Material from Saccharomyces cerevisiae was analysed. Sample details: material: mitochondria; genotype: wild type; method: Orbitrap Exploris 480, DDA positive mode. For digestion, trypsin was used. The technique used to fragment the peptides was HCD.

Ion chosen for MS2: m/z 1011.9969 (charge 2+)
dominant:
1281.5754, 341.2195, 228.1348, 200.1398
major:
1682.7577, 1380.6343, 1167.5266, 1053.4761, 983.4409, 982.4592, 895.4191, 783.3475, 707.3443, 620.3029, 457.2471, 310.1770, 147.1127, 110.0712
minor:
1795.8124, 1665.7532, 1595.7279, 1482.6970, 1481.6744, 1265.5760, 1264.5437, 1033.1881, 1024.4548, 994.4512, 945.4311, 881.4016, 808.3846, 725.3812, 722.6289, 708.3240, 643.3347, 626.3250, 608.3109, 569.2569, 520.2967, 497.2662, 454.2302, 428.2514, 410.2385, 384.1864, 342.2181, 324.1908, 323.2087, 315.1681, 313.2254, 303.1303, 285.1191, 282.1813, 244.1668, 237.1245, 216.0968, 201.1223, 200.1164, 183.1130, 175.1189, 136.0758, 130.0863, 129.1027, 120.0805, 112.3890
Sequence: NLLSNTVNNASSTSYFYK (prob. 0.99)
Calculated mass: 2021.9694 Da | Matched intensity: 79% | Cleavages seen: 16 of 17 | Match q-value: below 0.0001 | Protein: Mitochondrial division protein 1 (MDV1, P47025) | Observed mass: 2021.979 Da | Residues the ladder does not order: N1-L2
Marked peaks:
200.1398	a2
228.1348	b2
341.2195	b3
1281.5754	y11
982.4592	y8
457.2471	y3
310.1770	y2
707.3443	y5
1167.5266	y10
1053.4761	y9
1380.6343	y12
147.1127	y1
895.4191	y7
620.3029	y4
1682.7577	y15
1264.5437	y11-NH3
1481.6744	y13
129.1027	y1-H2O
808.3846	y6
324.1908	b3-NH3
136.0758	immonium Y
183.1130	int. LS-H2O
428.2514	b4
1595.7279	y14
1665.7532	y15-NH3
410.2385	b4-H2O
201.1223	int. LS
303.1303	int. SNT
323.2087	b3-H2O
285.1191	int. SNT-H2O
626.3250	b6-NH3
313.2254	a3
643.3347	b6
130.0863	y1-NH3
120.0805	immonium F
725.3812	b7-NH3
315.1681	int. LSN
216.0968	int. NT